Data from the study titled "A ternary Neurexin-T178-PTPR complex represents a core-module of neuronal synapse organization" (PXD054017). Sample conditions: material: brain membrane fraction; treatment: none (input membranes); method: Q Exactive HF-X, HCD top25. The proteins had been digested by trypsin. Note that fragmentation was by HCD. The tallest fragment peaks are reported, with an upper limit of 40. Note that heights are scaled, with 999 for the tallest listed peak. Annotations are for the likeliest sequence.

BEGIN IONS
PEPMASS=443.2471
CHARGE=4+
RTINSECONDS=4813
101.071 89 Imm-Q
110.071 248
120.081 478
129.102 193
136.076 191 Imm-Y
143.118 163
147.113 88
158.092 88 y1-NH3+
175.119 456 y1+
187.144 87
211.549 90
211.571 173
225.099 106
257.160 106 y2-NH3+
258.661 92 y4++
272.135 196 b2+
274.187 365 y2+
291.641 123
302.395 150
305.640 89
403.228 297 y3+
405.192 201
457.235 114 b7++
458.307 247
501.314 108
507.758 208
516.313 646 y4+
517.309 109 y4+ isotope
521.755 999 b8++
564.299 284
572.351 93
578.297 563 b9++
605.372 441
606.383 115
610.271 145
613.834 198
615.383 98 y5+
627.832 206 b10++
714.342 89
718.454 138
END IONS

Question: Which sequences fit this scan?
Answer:
  RDPQRPYELVIEVR (secure, 99%)

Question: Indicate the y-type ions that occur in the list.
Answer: y1, y2, y3, y4 and y5.

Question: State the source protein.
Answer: MKIAA1400 protein (Pcdh10, Q80TE2, Mus musculus), residues 706 to 719 (other genes whose proteins hold it: 2).

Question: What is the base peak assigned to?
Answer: For m/z 521.755, the assignment is b8++: the first 8 residues (RDPQRPYE), charge 2+.